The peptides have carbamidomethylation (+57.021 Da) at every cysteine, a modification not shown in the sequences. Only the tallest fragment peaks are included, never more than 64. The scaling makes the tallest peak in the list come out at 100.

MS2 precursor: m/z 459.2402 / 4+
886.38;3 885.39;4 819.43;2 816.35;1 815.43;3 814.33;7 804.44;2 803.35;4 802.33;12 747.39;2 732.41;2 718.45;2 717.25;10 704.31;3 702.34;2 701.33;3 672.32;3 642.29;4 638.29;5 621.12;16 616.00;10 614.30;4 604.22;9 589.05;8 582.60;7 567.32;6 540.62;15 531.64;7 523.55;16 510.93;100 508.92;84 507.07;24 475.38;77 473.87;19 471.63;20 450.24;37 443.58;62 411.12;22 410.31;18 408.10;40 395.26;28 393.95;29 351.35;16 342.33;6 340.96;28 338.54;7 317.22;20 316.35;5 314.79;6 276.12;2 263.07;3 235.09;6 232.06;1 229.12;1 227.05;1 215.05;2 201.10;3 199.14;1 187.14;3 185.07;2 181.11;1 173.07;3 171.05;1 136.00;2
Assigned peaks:
y6 732.41
y7^2+ +G 395.26
y8^2+ +C 475.38
y8^3+ 317.22
y9^2+ +A 510.93
y9^3+ 340.96
y10^2+ +L 567.32
y11^2+ +P 616.00
y11^3+ 411.12
b5 604.22
b6 +P 701.33
b6^2+ 351.35
b7 +L 814.33
b7^2+ 408.10
b8 +A 885.39
b8^2+ 443.58
b9^2+ +C 523.55
b7 isotope 815.43
b8 isotope 886.38
Best match: TTHYTPLACGSNPLK[+8.0142]R[+10.0083], 0.99
Mods: a heavy SILAC label on K15 and a heavy SILAC label on R16
Chemical formula: C66[13C]12H126N18[15N]6O24S
Calculated monoisotopic mass: 1832.9322 Da
Error: -0.3 ppm
Matched intensity: 53%
Cleavages seen: 6 of 15
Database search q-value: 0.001
Protein match: H/ACA ribonucleoprotein complex subunit DKC1 (DKC1, O60832)
Neutral mass: 1832.932 Da
Residues whose order the peaks leave open: T1-T5, S11-R16

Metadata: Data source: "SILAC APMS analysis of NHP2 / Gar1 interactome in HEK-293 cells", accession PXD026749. Taxon: Homo sapiens. The sample: strain: HEK293 Flp-In T-REx; material: GFP-Trap immunoprecipitate from whole-cell extract; treatment: doxycycline induction of GFP-tagged bait; time: 3 h induction; extract: SDS-PAGE gel slices, in-gel trypsin digest; mixed silac conditions: parental control cells (light), GFP-NHP2 (medium), GFP-GAR1 (heavy). Proteins were cut into peptides with trypsin. The spectra were recorded on LTQ Orbitrap Elite. Expect fragment mass errors of up to 0.5 m/z.